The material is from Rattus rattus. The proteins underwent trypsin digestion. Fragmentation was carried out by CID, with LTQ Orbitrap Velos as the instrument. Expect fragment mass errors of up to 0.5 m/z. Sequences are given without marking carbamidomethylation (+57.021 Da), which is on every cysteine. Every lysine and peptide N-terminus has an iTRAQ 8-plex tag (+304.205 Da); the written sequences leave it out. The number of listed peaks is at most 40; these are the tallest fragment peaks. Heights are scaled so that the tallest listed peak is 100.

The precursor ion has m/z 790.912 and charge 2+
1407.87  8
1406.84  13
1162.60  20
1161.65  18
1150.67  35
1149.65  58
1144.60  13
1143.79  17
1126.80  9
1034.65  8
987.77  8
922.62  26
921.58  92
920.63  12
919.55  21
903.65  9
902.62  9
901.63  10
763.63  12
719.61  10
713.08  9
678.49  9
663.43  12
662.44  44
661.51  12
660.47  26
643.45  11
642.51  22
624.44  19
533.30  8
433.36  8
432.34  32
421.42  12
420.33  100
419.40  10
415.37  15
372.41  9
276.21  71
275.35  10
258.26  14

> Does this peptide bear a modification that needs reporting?
The answer is no.

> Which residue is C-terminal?
Residue: arginine (R).

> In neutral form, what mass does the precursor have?
Neutral mass: 1579.809 Da; formula: (m/z − 1.00728) × 2.

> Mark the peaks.
- y3 +TRR, 432.34
- y5 +ID, 660.47
- y8 +GSD, 919.55
- y10 +LE, 1161.65
- b1 +D, 420.33
- b2 +L, 533.30
- b3 +E, 662.44
- b4 +G, 719.61
- b6 +SD, 921.58
- b7 +I, 1034.65
- b8 +D, 1149.65
- b10 +TR, 1406.84
- y3-NH3, 415.37
- y5-H2O, 642.51
- y8-H2O, 901.63
- b1 13C, 421.42
- y3 13C, 433.36
- y5 13C, 661.51
- b3 13C, 663.43
- y8 13C, 920.63
- b6 13C, 922.62
- b8 13C, 1150.67
- b10 13C, 1407.87

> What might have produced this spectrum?
DLEGSDIDTRR [almost certain]

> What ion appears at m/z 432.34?
At m/z 432.34: y3, corresponding to the last 3 residues (TRR), charge 1+.

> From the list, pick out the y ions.
y3, y5, y8 and y10.

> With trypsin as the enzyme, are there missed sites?
After R10; 1 in total.

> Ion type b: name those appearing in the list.
b1, b2, b3, b4, b6, b7, b8 and b10.